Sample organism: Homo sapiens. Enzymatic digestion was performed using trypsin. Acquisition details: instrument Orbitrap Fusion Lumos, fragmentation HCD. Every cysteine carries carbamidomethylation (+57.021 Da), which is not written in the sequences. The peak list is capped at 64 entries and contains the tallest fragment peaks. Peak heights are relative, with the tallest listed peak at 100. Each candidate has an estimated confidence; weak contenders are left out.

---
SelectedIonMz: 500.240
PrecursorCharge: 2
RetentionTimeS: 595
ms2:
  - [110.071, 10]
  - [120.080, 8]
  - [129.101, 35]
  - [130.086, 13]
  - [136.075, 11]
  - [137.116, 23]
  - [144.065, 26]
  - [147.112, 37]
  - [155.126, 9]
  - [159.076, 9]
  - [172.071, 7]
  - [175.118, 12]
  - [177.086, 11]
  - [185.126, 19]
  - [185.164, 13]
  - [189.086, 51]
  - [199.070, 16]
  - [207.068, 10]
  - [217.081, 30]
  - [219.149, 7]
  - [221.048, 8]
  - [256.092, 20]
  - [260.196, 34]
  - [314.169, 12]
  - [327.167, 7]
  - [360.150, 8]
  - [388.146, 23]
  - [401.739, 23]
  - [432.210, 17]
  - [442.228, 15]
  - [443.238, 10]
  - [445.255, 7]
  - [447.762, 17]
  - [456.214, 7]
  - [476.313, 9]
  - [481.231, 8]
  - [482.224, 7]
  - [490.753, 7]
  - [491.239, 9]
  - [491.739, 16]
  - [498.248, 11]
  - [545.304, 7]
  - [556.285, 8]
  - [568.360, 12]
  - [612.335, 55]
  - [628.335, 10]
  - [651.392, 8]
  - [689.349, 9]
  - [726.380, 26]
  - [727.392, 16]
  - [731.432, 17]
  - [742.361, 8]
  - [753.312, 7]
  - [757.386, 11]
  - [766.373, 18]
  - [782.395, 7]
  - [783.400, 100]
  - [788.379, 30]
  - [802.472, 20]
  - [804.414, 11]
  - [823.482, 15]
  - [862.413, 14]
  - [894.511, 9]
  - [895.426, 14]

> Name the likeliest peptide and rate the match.
DTGNIGQER(+10.01)
Reliability: near certain, 99%

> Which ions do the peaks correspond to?
185.126 y1, 314.169 y2, 442.228 y3, 612.335 y5, 726.380 y6, 783.400 y7, 217.081 b2, 388.146 b4, 481.231 y4-18, 482.224 y4-17, 766.373 y7-17, 199.070 b2-18, 256.092 b3-18, 189.086 a2, 360.150 a4, 491.239 p-18^2+

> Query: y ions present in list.
y1, y2, y3, y5, y6 and y7.

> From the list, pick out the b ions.
b2 and b4.